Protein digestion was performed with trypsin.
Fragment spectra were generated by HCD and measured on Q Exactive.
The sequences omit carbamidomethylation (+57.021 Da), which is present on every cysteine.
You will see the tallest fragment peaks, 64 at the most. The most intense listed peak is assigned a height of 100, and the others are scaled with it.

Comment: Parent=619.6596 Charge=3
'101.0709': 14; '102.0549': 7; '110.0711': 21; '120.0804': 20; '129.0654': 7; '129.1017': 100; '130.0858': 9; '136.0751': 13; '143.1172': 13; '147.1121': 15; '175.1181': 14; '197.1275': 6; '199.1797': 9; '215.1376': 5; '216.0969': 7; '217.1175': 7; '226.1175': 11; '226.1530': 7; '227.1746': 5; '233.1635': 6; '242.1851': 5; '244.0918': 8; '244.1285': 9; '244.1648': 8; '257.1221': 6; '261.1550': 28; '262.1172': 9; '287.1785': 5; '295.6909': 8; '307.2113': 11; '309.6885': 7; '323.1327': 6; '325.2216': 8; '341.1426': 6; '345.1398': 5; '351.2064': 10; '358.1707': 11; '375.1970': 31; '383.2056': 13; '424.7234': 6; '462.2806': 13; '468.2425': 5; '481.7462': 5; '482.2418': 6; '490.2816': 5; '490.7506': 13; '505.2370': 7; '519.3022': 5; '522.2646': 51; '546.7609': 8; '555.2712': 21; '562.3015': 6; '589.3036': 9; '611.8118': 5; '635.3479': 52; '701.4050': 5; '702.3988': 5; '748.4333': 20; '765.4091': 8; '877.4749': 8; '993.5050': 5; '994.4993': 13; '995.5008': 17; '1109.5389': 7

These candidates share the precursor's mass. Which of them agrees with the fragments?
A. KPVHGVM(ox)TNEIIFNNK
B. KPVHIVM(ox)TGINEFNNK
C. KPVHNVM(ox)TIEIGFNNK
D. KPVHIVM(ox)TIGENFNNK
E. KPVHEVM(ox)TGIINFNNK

Select A (KPVHGVM(ox)TNEIIFNNK). Matches (b and y ions) = 18 for A, 8 for B, 7 for C, 7 for D and 8 for E.

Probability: 0.99
Annotated peaks:
* 102.0549 = Imm-E
* 110.0711 = Imm-H
* 120.0804 = Imm-F
* 129.1017 = y1-H2O
* 130.0858 = y1-NH3
* 147.1121 = y1
* 197.1275 = int(PV)
* 199.1797 = int(II-CO)
* 216.0969 = int(TN)
* 226.1530 = b2
* 227.1746 = int(II)
* 244.0918 = int(NE)
* 244.1285 = y2-NH3
* 261.1550 = y2
* 262.1172 = int(FN)
* 307.2113 = b3-H2O
* 309.6885 = b6++
* 325.2216 = b3
* 345.1398 = int(TNE)
* 358.1707 = y3-NH3
* 375.1970 = y3
* 383.2056 = b7++
* 424.7234 = b8-H2O++
* 462.2806 = b4
* 481.7462 = b9-H2O++
* 482.2418 = b9-NH3++
* 490.7506 = b9++
* 505.2370 = y4-NH3
* 519.3022 = b5
* 522.2646 = y4
* 546.7609 = b10-NH3++
* 555.2712 = b10++
* 611.8118 = b11++
* 635.3479 = y5
* 701.4050 = b7-CH4SO
* 748.4333 = y6
* 765.4091 = b7
* 877.4749 = y7
* 1109.5389 = b10